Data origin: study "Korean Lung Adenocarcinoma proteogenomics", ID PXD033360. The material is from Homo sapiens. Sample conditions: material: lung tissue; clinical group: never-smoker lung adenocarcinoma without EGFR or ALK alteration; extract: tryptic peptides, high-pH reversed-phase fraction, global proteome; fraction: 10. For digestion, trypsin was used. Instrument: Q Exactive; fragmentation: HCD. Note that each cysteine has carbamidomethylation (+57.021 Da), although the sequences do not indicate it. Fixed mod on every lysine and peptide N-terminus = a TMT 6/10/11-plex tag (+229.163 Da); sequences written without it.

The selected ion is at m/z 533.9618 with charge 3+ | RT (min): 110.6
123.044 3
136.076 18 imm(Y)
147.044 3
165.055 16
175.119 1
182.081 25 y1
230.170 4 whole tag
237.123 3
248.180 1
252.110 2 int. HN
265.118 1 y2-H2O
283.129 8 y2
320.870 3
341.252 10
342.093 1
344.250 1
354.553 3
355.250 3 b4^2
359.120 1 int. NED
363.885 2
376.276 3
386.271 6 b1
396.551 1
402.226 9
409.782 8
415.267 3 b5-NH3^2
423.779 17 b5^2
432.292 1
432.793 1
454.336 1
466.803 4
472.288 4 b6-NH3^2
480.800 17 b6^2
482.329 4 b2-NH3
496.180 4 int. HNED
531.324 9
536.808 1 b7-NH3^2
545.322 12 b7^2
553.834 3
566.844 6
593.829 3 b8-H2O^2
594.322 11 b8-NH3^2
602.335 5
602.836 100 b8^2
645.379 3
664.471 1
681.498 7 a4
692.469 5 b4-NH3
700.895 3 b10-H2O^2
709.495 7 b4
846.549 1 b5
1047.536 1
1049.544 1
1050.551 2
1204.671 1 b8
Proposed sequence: RIPIHNEDITY (firm, 99%)
Modified residues: only the fixed ones
Mass error: +1.0 ppm
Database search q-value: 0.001
Taxon: Homo sapiens
Neutral mass: 1598.864 Da
Stretches of unproven order: I2-I4